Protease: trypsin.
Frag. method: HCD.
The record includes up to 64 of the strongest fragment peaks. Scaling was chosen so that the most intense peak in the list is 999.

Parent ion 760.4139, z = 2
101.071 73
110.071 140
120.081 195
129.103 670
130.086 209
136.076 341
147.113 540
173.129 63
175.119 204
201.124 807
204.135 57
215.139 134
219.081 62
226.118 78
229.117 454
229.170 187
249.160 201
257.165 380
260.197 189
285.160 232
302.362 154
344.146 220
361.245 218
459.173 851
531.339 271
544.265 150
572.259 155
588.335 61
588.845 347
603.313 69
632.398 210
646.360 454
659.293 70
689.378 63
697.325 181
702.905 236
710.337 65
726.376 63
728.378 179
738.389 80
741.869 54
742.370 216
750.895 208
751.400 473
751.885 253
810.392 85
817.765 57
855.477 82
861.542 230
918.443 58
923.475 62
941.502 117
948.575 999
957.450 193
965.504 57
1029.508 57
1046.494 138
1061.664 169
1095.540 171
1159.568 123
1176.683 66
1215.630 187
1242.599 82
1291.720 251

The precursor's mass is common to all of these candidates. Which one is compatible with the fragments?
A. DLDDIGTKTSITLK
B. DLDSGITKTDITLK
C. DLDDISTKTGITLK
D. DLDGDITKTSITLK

C - DLDDISTKTGITLK.

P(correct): 99%
Peak assignments:
y1-H2O 129.103
y1-NH3 130.086
y1 147.113
a2 201.124
internal IT 215.139
b2 229.117
y2 260.197
b3 344.146
y3 361.245
b4 459.173
y10++ 531.339
a5 544.265
b5 572.259
y11++ 588.845
y6 632.398
y12++ 646.360
b6 659.293
y13++ 702.905
y8 861.542
y9 948.575
b10 1046.494
y10 1061.664
y11 1176.683
y12 1291.720